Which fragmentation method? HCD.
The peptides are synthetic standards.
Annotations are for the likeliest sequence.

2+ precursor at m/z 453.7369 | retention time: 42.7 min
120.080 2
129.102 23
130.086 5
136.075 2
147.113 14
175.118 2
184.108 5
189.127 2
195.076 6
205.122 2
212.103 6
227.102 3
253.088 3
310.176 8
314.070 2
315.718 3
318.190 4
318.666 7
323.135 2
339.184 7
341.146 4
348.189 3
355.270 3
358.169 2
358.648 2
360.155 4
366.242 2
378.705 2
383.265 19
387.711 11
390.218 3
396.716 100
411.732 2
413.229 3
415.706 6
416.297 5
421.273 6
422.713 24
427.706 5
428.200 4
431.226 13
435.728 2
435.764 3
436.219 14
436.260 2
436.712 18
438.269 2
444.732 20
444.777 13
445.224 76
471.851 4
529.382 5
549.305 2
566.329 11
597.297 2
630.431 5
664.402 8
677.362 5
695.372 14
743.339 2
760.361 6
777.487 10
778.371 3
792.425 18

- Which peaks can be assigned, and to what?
  147.113: y1 +K
310.176: y2 +Y
438.269: y3 +K
566.329: y4 +Q
695.372: y5 +E
348.189: y5++
792.425: y6 +P
396.716: y6++
212.103: b2 +NP
341.146: b3 +E
597.297: b5 +QK
760.361: b6 +Y
129.102: y1-H2O
130.086: y1-NH3
549.305: y4-NH3
677.362: y5-H2O
339.184: y5-H2O++
387.711: y6-H2O++
195.076: b2-NH3
323.135: b3-H2O
743.339: b6-NH3
184.108: a2
444.732: parent-H2O++
445.224: parent-NH3++
227.102: internal PE
136.075: immonium Y

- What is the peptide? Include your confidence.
  NPEQKYK
Reliability: 0.99

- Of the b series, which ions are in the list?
  b2, b3, b5 and b6.

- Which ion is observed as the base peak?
  Ion: y6++. m/z: 396.716. Corresponds to the last 6 residues (PEQKYK), charge 2+.

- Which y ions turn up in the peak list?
  y1, y2, y3, y4, y5 and y6.

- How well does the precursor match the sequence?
  Error in ppm: -1.6 (calculated m/z 453.7376).